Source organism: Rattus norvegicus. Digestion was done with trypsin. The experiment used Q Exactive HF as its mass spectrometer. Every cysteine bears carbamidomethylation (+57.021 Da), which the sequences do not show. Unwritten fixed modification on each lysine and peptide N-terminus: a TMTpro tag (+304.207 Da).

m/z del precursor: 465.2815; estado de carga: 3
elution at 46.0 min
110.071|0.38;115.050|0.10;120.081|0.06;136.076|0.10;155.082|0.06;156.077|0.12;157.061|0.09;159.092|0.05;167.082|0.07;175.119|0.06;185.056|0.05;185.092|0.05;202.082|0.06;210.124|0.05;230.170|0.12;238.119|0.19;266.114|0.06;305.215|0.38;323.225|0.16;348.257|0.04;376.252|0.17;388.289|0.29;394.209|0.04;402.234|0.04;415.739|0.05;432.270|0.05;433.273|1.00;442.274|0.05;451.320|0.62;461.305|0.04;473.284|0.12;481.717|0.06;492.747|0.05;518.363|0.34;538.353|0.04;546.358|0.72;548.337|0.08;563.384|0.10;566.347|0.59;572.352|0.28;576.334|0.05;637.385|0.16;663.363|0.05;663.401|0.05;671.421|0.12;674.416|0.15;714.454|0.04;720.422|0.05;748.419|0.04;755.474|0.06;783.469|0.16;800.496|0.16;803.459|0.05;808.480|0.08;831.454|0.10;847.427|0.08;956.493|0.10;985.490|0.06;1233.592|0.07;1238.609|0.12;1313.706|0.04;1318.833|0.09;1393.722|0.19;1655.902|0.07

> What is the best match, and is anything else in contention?
1. AGLQT(-h2o)ADK (0.90)

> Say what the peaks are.
  155.082 internal T(-h2o)A
  305.215 whole tag
  348.257 a1
  376.252 b1
  415.739 y5-H2O++
  433.273 b2
  451.320 y1
  518.363 a3
  546.358 b3
  548.337 y2-H2O
  566.347 y2
  637.385 y3
  674.416 b4
  720.422 y4
  831.454 y5-NH3

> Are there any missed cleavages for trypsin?
No site was missed.

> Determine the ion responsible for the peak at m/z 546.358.
At m/z 546.358 the ion is b3, which denotes the first 3 residues (AGL), charge 1+.

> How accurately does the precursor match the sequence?
+0.3 ppm, based on a calculated m/z of 465.2813.